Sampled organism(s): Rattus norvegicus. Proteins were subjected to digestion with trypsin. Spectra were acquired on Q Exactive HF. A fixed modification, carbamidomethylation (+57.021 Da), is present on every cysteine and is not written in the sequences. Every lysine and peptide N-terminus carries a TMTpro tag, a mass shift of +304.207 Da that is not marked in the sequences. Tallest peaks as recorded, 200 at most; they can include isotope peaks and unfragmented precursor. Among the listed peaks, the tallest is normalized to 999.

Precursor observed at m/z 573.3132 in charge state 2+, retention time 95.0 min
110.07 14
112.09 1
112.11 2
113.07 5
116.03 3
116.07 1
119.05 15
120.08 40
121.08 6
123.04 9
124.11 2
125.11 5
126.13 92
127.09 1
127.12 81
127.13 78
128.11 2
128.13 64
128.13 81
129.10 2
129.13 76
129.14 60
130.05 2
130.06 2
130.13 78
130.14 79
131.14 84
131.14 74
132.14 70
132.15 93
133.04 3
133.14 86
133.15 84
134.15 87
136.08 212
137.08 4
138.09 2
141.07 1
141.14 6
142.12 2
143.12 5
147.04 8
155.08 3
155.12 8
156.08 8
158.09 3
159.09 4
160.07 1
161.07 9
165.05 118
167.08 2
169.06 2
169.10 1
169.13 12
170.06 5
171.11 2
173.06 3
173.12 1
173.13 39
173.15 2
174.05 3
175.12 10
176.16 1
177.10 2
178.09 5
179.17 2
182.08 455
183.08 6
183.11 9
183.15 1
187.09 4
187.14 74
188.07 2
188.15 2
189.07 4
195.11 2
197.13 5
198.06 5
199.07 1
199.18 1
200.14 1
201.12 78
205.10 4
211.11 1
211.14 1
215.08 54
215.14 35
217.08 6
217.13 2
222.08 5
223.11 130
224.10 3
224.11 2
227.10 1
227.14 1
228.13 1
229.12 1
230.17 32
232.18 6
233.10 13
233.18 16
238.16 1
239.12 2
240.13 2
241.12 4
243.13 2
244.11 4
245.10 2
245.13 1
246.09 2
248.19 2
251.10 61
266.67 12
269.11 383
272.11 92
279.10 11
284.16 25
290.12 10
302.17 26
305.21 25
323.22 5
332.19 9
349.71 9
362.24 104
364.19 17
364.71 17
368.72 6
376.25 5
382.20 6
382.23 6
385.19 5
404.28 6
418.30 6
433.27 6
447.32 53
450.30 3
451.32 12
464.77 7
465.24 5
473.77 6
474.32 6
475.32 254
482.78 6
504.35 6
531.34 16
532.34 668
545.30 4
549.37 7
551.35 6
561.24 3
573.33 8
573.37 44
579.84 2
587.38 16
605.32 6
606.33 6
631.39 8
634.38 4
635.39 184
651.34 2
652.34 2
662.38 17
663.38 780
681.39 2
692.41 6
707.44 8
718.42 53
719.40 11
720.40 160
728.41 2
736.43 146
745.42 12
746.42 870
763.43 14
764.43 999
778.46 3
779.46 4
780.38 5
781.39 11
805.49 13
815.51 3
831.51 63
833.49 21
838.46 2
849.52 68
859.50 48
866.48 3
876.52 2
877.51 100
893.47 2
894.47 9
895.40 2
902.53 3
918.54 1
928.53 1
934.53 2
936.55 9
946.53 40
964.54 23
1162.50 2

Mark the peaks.
- y1, 182.08
- y2, 269.11
- y3, 382.20
- b1, 362.24
- b2, 475.32
- b3, 532.34
- b4, 663.38
- b5, 764.43
- b6, 877.51
- b7, 964.54
- y2-H2O, 251.10
- y3-H2O, 364.19
- y4-H2O, 465.24
- b5-H2O, 746.42
- b6-H2O, 859.50
- b7-H2O, 946.53
- a2, 447.32
- a3, 504.35
- a4, 635.39
- a5, 736.43
- a6, 849.52
- a7, 936.55
- int. LG-CO, 143.12
- int. GM-CO, 161.07
- int. LG, 171.11
- int. LS-CO, 173.13
- int. LS-H2O, 183.11
- int. TL-CO, 187.14
- int. GM, 189.07
- int. TL-H2O, 197.13
- int. LS, 201.12
- int. MT-H2O, 215.08
- int. TL, 215.14
- int. MT, 233.10
- int. GMT-H2O, 272.11
- int. TLS-H2O, 284.16
- int. GMT, 290.12
- int. TLS, 302.17
- immonium Y, 136.08
- tag ion, 305.21
- reporter ion, 126.13
- reporter ion, 127.12
- reporter ion, 127.13
- reporter ion, 128.13
- reporter ion, 128.13
- reporter ion, 129.13
- reporter ion, 129.14
- reporter ion, 130.13
- reporter ion, 130.14
- reporter ion, 131.14
- reporter ion, 131.14
- reporter ion, 132.14
- reporter ion, 132.15
- reporter ion, 133.14
- reporter ion, 133.15
- reporter ion, 134.15
- immonium Y iso1, 137.08
- y1 iso1, 183.08
- int. TL-CO iso1, 188.15

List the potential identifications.
GLGMTLSY
Certainty: 99%